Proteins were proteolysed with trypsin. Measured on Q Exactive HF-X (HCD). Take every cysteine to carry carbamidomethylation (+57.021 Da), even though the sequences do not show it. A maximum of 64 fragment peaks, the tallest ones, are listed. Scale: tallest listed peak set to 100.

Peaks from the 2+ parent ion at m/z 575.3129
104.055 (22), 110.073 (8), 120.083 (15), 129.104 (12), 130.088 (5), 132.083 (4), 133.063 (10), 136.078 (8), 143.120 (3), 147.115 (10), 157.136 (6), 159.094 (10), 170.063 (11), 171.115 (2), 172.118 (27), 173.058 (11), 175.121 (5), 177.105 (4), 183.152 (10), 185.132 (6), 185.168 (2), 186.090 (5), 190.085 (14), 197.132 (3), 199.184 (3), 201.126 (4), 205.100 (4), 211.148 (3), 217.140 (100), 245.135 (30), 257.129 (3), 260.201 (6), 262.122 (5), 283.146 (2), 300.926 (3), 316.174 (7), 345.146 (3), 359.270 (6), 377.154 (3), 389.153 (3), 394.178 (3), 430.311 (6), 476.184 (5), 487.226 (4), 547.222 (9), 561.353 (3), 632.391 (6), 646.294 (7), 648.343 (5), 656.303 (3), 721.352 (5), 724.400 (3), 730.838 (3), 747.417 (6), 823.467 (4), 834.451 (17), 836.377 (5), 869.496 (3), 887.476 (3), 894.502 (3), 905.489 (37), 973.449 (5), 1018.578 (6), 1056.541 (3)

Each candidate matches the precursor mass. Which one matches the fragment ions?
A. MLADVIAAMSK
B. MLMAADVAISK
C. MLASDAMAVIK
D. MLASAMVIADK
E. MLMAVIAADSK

C, peptide MLASDAMAVIK. Series b and y, matched ions: 6 for A, 4 for B, 12 for C, 7 for D and 4 for E.

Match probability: 0.99
Marked peaks: 104.055 (imm. M) | 129.104 (y1-18) | 130.088 (y1-17) | 143.120 (AV-28 internal) | 147.115 (y1) | 157.136 (LA-28 internal) | 171.115 (AV internal) | 185.132 (LA internal) | 217.140 (a2) | 245.135 (b2) | 260.201 (y2) | 316.174 (b3) | 345.146 (ASDA internal) | 359.270 (y3) | 389.153 (DAMA internal) | 430.311 (y4) | 561.353 (y5) | 632.391 (y6) | 747.417 (y7) | 834.451 (y8) | 887.476 (y9-18) | 905.489 (y9) | 1018.578 (y10)